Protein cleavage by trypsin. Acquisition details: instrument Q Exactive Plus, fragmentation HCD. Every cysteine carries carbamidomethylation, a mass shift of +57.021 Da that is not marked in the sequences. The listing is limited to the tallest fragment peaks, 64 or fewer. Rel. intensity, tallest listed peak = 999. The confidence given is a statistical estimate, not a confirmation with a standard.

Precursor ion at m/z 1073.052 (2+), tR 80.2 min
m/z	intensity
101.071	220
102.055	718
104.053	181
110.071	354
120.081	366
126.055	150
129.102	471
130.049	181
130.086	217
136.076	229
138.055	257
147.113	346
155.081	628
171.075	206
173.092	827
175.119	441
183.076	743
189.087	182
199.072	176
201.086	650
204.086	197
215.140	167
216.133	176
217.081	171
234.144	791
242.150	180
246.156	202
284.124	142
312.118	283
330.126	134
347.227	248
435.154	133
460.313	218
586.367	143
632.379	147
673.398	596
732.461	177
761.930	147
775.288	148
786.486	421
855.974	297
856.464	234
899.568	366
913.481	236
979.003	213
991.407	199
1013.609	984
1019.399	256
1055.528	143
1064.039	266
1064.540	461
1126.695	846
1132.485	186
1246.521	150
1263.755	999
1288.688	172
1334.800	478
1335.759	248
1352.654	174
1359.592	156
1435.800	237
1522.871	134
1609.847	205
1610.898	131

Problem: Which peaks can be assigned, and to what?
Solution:
104.053: M immonium
110.071: H immonium
155.081: int(TA-H2O)
171.075: b2-H2O
173.092: int(TA)
175.119: y1
189.087: b2
199.072: int(DT-H2O)
217.081: int(DT)
246.156: y2
435.154: b4
586.367: y5
632.379: y11^2
673.398: y6
761.930: y14^2
786.486: y7
855.974: y16^2
899.568: y8
913.481: y17^2
979.003: y18^2
1013.609: y9
1019.399: b10
1064.039: precursor-H2O^2
1064.540: precursor-NH3^2
1126.695: y10
1132.485: b11
1246.521: b12
1263.755: y11
1334.800: y12
1522.871: y14

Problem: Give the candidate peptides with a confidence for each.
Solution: TSMDTSSTAHLNLISNLLAR
Confidence: 0.99
Runners-up: -

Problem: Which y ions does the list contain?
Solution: y1, y2, y5, y6, y7, y8, y9, y10, y11, y12, y14, y16, y17 and y18.

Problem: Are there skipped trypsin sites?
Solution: Missed cleavages: none.

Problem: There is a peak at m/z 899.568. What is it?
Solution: mz=899.568; ion=y8; description=the last 8 residues (LISNLLAR), charge 1+

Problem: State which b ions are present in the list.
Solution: b2, b4, b10, b11 and b12.